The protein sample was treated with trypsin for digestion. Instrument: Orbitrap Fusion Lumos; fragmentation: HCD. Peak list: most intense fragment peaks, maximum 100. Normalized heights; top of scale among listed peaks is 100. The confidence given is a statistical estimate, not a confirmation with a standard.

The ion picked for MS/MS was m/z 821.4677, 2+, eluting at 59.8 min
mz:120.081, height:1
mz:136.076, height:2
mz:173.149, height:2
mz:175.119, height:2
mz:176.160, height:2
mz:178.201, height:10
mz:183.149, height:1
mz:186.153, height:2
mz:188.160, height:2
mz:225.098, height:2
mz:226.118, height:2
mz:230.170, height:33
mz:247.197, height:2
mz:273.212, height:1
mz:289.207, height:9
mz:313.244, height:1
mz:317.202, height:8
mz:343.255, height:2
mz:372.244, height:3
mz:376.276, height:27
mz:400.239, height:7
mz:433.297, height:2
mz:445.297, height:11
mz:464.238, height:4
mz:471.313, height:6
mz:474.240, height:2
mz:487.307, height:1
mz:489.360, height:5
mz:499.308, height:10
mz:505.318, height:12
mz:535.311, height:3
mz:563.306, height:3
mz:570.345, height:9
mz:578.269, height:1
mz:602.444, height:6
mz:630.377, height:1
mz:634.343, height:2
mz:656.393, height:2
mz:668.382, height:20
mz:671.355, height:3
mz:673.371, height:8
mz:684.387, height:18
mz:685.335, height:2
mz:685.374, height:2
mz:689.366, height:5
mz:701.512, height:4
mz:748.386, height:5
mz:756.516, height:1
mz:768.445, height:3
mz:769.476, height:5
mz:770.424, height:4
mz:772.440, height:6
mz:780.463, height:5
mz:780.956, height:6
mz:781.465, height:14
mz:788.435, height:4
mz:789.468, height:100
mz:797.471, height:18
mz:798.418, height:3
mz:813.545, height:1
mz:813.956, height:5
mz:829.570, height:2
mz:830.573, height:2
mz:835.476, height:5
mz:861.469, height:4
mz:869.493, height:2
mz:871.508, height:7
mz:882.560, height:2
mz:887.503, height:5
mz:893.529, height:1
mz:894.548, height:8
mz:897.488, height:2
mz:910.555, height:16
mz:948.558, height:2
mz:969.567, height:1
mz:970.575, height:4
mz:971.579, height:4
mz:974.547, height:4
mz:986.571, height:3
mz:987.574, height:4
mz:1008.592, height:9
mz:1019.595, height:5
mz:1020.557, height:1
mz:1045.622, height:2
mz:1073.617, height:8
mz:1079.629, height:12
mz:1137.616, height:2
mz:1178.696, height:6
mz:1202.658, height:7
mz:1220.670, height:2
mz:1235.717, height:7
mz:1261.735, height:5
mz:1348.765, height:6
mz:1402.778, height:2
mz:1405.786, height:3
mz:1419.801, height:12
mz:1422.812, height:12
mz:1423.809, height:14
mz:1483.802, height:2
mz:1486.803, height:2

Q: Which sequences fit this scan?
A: [+229.1629]-SM[+15.9949]VANLLYEK[+229.1629]
Assignment confidence: 99%

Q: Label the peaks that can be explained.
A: y1 at 376.276, y2 at 505.318, y3 at 668.382, y4 at 781.465, y5 at 894.548, y6 at 1008.592, y7 at 1079.629, y8 at 1178.696, b1 at 317.202, b2 at 464.238, b3 at 563.306, b4 at 634.343, b5 at 748.386, b6 at 861.469, b7 at 974.547, b8 at 1137.616, y2-H2O at 487.307, y9-CH4SO at 1261.735, b2-CH4SO at 400.239, b3-CH4SO at 499.308, b4-CH4SO at 570.345, b5-CH4SO at 684.387, b6-CH4SO at 797.471, b7-CH4SO at 910.555, b8-CH4SO at 1073.617, b9-CH4SO at 1202.658, a1 at 289.207, a3 at 535.311, precursor-CH4SO++ at 789.468, immonium Y at 136.076, tag ion at 230.170

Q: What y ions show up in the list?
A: y1, y2, y3, y4, y5, y6, y7 and y8.